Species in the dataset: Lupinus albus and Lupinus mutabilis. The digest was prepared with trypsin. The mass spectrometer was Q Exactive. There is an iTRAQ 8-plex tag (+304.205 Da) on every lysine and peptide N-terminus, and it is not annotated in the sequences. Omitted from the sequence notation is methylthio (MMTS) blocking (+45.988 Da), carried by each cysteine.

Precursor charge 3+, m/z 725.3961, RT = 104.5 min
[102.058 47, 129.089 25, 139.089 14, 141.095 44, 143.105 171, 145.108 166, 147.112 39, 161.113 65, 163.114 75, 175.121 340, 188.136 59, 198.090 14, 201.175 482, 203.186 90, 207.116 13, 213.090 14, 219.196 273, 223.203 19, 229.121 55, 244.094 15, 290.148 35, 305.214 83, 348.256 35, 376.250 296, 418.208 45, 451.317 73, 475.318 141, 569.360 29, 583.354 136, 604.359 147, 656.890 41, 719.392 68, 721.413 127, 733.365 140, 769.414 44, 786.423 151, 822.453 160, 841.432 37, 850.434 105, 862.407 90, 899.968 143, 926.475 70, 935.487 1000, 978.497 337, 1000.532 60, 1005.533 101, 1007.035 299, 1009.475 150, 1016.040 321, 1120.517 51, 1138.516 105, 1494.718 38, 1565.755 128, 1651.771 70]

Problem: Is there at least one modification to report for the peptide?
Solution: None.

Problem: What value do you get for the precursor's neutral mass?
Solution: Subtract 1.00728 from the m/z and multiply the result by 3: 2173.166 Da.

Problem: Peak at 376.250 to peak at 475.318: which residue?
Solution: The spacing of 99.068 matches valine (V), whose residue mass is 99.068.

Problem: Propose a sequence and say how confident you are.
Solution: AVEKEFEMALQDR [confident, 99%]

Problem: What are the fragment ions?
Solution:
y1	175.121
y2	290.148
y3	418.208
y6	733.365
y7	862.407
y8	1009.475
y9	1138.516
y11^2	850.434
y12^2	899.968
b1	376.250
b2	475.318
b3	604.359
b5^2	583.354
b6^2	656.890
b7^2	721.413
b9^2	822.453
b12^2	1000.532
y9-H2O	1120.517
y11-H2O^2	841.432
a1	348.256
prec-H2O^3	719.392
cleaved tag	305.214